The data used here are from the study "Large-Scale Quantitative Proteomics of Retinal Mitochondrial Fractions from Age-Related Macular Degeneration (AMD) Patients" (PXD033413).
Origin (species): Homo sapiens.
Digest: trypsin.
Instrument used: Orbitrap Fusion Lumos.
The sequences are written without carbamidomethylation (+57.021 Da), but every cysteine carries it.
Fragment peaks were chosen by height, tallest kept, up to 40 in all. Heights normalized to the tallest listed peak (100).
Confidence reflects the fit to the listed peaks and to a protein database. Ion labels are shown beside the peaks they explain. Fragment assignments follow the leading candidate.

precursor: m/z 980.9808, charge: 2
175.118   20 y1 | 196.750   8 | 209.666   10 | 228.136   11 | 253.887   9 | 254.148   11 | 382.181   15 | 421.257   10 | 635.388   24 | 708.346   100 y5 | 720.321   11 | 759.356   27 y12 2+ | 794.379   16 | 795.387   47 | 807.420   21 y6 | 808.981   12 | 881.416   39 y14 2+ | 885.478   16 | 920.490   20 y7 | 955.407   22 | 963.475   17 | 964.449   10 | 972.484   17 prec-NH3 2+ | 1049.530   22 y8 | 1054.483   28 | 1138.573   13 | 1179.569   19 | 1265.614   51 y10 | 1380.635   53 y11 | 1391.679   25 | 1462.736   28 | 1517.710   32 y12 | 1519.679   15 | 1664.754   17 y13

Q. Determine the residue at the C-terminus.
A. R = arginine.

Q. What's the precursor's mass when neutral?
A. 1959.947 Da, calculated as (m/z − 1.00728) × 2.

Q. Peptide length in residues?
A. 16 residues.

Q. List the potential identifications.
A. AKPFHDSEELVPLCYR - firm, 99%

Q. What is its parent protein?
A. Intraflagellar transport protein 122 homolog (IFT122, Q9HBG6), residues 1044 to 1059.

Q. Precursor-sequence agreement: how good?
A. The m/z calculates to 980.9829, so the error is -2.2 ppm.